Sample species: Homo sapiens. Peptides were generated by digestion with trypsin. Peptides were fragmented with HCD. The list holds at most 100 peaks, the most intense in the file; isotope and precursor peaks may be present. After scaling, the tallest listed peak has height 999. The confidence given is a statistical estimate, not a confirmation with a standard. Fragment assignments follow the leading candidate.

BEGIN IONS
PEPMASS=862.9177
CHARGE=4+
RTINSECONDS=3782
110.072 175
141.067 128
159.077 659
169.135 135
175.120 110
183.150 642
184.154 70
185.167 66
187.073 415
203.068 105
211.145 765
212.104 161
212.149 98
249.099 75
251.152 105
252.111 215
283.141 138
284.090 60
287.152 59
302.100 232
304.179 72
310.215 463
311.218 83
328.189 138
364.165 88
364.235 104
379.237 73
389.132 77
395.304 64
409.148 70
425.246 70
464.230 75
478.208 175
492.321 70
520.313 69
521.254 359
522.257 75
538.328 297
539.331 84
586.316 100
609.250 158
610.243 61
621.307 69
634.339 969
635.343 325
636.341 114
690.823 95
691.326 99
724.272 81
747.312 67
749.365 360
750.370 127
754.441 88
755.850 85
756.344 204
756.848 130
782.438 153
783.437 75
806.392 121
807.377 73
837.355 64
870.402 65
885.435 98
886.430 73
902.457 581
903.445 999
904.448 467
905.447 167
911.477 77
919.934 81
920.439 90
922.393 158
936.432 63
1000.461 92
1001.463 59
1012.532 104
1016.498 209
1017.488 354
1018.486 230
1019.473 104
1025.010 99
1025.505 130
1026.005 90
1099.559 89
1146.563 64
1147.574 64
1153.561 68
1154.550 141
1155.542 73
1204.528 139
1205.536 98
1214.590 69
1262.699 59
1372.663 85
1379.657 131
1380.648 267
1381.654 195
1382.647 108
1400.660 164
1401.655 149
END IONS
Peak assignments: y1 (175.120), y4 (464.230), y5 (521.254), y6 (634.339), y7 (749.365), y8 (806.392), y9 (903.445), y10 (1017.488), y11 (1154.550), y13 (1380.648), y13++ (690.823), y14++ (756.344), y16++ (870.402), y17++ (919.934), y19++ (1025.010), b2 (187.073), b3 (302.100), b4 (389.132), b8 (922.393), b11 (1204.528), b13 (1400.660), y9-H2O (885.435), y10-NH3 (1000.461), y19-NH3++ (1016.498), b3-H2O (284.090), a2 (159.077), a13 (1372.663), internal PL-CO (183.150), internal DS (203.068), internal PL (211.145), internal PN (212.104), internal HN (252.111), internal PNA (283.141), internal FR (304.179), internal VPL (310.215), internal VID (328.189), internal PEH (364.165), internal PEHN (478.208), internal PLVID (538.328), imm(H) (110.072), internal PL-CO M+1 (184.154), internal PL M+1 (212.149), internal VPL M+1 (311.218), y5 M+1 (522.257), internal PLVID M+1 (539.331), y6 M+1 (635.343), y6 M+2 (636.341), y13++ M+1 (691.326), y7 M+1 (750.370), y14++ M+1 (756.848), y9 M+1 (904.448), y9 M+2 (905.447), y17++ M+1 (920.439), y10-NH3 M+1 (1001.463), y10 M+1 (1018.486), y19++ M+1 (1025.505), y19++ M+2 (1026.005), b11 M+1 (1205.536), y13 M+1 (1381.654), y13 M+2 (1382.647), b13 M+1 (1401.655)
Proposed peptide: DADSTEFRPNAPVPLVIDMPEHNPGN[Deamidated]LGGTMR [probable, 90%]; alternatively DADSTEFRPNAPVPLVIDMPEHN[Deamidated]PGNLGGTMR [unlikely, 10%]
Chemical formula: C147H230N42O50S2; Calculated monoisotopic mass: 3447.6187 Da; Share of listed intensity explained: 78%; Organism: Homo sapiens; Precursor neutral mass: 3447.642 Da; Stretches of unproven order: D1-A2, T5-R8, P9-A11, P12-V13, P14-L15, I17-D18, P20-E21, G29-M31